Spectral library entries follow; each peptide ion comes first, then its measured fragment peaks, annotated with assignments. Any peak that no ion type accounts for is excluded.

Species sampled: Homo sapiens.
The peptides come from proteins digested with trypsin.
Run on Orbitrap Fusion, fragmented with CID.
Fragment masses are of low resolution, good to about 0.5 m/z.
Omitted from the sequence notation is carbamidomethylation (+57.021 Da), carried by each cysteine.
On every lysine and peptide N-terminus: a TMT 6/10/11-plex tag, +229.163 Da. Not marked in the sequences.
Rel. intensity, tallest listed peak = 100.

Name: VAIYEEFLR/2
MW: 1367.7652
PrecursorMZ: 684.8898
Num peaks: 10
301.41 16 a1
329.36 30 b1
400.35 37 b2
435.37 36 y3
513.54 41 b3
564.48 65 y4
658.37 15 b4-H2O
805.49 69 b5
856.35 42 y6
1040.53 100 y8
Confidence: confident, 99%

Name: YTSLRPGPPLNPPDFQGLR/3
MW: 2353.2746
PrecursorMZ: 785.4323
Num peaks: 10
620.34 42 y5
621.30 11 y5 iso1
694.24 11 b4
713.75 42 b11++
868.22 100 b14++
929.30 14 y8
930.34 9 y8 iso1
941.60 9 b15++
981.45 13 y18++
1033.93 9 b17++
Confidence: confident, 98%

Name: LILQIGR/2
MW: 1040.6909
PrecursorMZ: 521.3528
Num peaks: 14
175.11 10 y1
237.15 8 y4++
343.20 28 b1
456.24 34 b2
457.29 11 b2 iso1
473.30 35 y4
512.51 100 precursor-H2O++
569.38 31 b3
586.36 39 y5
697.37 49 b4
698.48 14 b4 iso1
699.34 53 y6
700.47 9 y6 iso1
810.48 21 b5
Confidence: fairly confident, 90%
Next best: LLQLLGR (doubtful, 5%)

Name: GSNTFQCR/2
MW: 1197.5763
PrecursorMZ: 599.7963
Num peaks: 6
589.10 4 b4
591.04 100 precursor-H2O++
736.19 4 b5
864.21 4 b6
865.05 1 b6 iso1
1024.18 2 b7
Confidence: fairly confident, 95%

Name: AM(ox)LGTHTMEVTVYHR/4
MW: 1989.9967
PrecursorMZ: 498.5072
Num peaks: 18
175.10 4 y1
238.24 9 y3++
287.89 10 y4++
312.26 14 y2
338.42 16 y5++
475.24 76 y3
476.28 23 y3 iso1
574.27 31 y4
575.20 10 y4 iso1
609.61 94 b9++
618.32 5 b4
636.81 5 y10++
659.03 59 b10++
675.32 15 y5
676.39 5 y5 iso1
700.63 100 b11-H2O++
709.65 40 b11++
750.10 13 b12-H2O++
Confidence: confident, 98%